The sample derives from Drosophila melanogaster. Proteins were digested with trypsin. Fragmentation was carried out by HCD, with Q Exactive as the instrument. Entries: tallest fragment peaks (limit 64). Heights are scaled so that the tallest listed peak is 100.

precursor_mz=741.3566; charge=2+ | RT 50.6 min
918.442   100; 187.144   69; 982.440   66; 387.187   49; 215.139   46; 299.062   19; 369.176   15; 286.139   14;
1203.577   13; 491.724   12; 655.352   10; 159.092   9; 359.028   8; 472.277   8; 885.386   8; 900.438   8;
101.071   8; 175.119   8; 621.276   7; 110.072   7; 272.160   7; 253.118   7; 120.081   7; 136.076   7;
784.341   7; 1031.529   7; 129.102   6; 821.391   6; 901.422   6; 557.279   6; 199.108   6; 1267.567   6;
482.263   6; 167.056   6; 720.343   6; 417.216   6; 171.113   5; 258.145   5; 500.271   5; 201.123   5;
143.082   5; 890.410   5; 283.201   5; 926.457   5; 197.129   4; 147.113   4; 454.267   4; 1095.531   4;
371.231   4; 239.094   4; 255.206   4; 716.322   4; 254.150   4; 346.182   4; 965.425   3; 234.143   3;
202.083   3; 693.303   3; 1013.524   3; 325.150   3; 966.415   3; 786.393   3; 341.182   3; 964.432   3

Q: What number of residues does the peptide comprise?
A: The peptide is 14 residues long.

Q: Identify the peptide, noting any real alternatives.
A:
  TLGDIPTYGM(+15.99)AGNR, probability 99%

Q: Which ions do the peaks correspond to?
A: 175.12: y1+; 346.18: y3+; 417.22: y4+; 621.28: y6+; 784.34: y7+; 885.39: y8+; 982.44: y9+; 491.72: y9++; 1095.53: y10+; 1267.57: y12+; 215.14: b2+; 272.16: b3+; 387.19: b4+; 500.27: b5+; 557.28: y6-CH4SO+; 720.34: y7-CH4SO+; 821.39: y8-CH4SO+; 918.44: y9-CH4SO+; 964.43: y9-H2O+; 1031.53: y10-CH4SO+; 1203.58: y12-CH4SO+; 197.13: b2-H2O+; 254.15: b3-H2O+; 369.18: b4-H2O+; 482.26: b5-H2O+; 900.44: b9-H2O+; 187.14: a2+; 472.28: a5+; 171.11: int. LG; 199.11: int. PT; 286.14: int. LGD; 136.08: Y immonium

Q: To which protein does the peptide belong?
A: LD23187p (Dmel\CG6686, Q95TU2), residues 718 to 731 (other genes whose proteins hold it: 1).

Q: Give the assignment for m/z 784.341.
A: The peak at m/z 784.341 is assigned to y7+, which represents the last 7 residues (YGMAGNR), charge 1+.